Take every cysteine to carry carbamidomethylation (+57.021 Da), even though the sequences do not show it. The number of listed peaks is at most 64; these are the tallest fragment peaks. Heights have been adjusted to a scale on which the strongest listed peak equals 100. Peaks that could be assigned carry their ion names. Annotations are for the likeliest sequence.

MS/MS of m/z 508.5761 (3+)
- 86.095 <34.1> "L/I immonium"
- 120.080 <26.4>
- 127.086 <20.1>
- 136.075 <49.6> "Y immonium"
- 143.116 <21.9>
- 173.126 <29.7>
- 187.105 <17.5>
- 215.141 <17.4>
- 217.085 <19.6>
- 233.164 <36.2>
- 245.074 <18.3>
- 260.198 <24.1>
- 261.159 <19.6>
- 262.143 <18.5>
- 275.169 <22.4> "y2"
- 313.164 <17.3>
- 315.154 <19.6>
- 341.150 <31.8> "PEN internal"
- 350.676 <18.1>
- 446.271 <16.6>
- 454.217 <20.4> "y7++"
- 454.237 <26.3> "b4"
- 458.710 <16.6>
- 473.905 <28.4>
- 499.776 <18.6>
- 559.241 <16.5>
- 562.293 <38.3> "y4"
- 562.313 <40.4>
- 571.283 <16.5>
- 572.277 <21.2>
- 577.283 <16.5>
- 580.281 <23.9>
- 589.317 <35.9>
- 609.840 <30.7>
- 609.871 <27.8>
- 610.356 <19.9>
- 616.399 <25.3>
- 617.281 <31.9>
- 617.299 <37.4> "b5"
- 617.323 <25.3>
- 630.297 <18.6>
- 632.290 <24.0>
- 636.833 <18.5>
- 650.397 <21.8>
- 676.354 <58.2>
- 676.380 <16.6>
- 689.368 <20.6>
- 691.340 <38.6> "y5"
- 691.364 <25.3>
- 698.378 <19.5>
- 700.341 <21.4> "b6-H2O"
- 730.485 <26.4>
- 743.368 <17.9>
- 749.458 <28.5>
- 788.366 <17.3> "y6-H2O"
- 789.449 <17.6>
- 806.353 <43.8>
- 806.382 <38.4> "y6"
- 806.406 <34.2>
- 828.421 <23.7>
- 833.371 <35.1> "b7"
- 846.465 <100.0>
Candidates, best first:
1) LPENYTDETWQK [98%]
PTMs: none
Formula: C68H98N16O24
Share of listed intensity explained: 25%
Backbone bonds with an ion: 6 of 11
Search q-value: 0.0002
Order not shown by the fragments: L1-N4, T9-W10, Q11-K12

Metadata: The sample was taken from Homo sapiens. Deep proteome profiling of a human induced pluripotent stem cell line by single-shot LC-MS/MS on a two-meter monolithic silica C18 capillary column without prefractionation. there are no experimental groups. The sample: strain: 414C2 induced pluripotent stem cell line; material: cells. The enzyme used for digestion was trypsin. The spectra were recorded on TripleTOF 5600.